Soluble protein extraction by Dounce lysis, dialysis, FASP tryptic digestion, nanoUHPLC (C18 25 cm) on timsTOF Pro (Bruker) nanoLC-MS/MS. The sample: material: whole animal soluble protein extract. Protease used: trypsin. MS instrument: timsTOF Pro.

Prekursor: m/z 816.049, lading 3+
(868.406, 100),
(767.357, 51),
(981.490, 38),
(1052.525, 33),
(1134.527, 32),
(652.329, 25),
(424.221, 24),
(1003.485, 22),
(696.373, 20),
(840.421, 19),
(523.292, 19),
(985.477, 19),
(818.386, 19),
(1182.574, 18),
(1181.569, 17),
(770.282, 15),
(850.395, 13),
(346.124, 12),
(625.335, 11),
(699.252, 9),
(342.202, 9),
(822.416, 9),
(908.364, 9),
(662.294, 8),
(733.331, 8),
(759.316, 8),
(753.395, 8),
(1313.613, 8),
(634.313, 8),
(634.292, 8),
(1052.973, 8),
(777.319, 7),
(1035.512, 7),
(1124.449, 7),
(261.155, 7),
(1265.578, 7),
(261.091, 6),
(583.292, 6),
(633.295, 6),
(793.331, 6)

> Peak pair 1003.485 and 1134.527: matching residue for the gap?
A difference of 131.042 is observed; it matches methionine (M), residue mass 131.040.

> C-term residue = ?
K = lysine.

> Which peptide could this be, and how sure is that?
1. IIDPWAGSYMMEALTDEVYNK (near certain)

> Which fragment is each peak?
261.09: int(ME)
261.16: y2
342.20: b3
346.12: int(TDE)
424.22: y3
523.29: y4
625.34: b5
634.31: y5-H2O
652.33: y5
662.29: int(PWAGSY)
696.37: b6
753.40: b7
767.36: y6
822.42: b8-H2O
840.42: b8
850.40: y7-H2O
868.41: y7
981.49: y8
985.48: b9-H2O
1003.49: b9
1052.53: y9
1052.97: y18²⁺
1134.53: b10
1181.57: y10
1182.57: y10 isotope
1265.58: b11

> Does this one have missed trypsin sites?
There are none.

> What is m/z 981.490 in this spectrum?
Peak m/z 981.490 -> y8: the last 8 residues (LTDEVYNK), charge 1+.

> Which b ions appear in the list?
b3, b5, b6, b7, b8, b9, b10 and b11.